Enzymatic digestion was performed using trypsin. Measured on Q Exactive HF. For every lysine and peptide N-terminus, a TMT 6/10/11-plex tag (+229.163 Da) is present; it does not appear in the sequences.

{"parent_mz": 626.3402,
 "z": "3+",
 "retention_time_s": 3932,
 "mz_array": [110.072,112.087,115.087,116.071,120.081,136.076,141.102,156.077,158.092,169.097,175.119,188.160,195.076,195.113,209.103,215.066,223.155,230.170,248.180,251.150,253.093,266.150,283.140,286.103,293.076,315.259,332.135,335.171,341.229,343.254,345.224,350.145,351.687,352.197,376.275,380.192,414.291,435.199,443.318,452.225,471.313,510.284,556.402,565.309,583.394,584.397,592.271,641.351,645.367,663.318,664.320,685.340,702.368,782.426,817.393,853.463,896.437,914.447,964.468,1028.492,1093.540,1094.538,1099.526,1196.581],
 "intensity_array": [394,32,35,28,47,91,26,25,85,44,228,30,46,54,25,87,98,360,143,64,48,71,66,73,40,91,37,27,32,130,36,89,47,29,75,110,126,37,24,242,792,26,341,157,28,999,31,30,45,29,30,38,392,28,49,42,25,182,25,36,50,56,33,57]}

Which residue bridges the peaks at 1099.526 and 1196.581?
The peaks are 97.055 apart, matching proline (P) with residue mass 97.053.

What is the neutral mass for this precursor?
Using (m/z − 1.00728) × 3, the mass is 1875.999 Da.

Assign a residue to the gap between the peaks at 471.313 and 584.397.
The observed gap, 113.084, agrees with the residue mass of leucine or isoleucine (L/I), 113.084.

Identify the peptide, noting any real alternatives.
IAGLPPANPDHIGGYR (near certain)

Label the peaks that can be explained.
175.119 -> y1, 452.225 -> y4, 565.309 -> y5, 702.368 -> y6, 351.687 -> y6^2+, 817.393 -> y7, 914.447 -> y8, 1028.492 -> y9, 1099.526 -> y10, 1196.581 -> y11, 343.254 -> b1, 414.291 -> b2, 471.313 -> b3, 584.397 -> b4, 158.092 -> y1-17, 435.199 -> y4-17, 685.340 -> y6-17, 896.437 -> y8-18, 315.259 -> a1, 443.318 -> a3, 556.402 -> a4, 141.102 -> PA-28 internal, 169.097 -> PA internal, 195.113 -> PP internal, 223.155 -> HI-28 internal, 251.150 -> HI internal, 253.093 -> DH internal, 266.150 -> PPA internal, 283.140 -> PAN internal, 350.145 -> PDH internal, 380.192 -> PPAN internal, 592.271 -> PPANPD internal, 110.072 -> imm H, 112.087 -> imm R-17, 136.076 -> imm Y, 230.170 -> whole tag

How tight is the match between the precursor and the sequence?
Compared with the calculated m/z (626.3459), the error amounts to -9.1 ppm.

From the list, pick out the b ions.
b1, b2, b3 and b4.

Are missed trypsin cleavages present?
None.

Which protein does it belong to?
Solute carrier family 25 member 12 (SLC25A12, F6Z6J3), residues 639 to 654 (other genes whose proteins hold it: 1).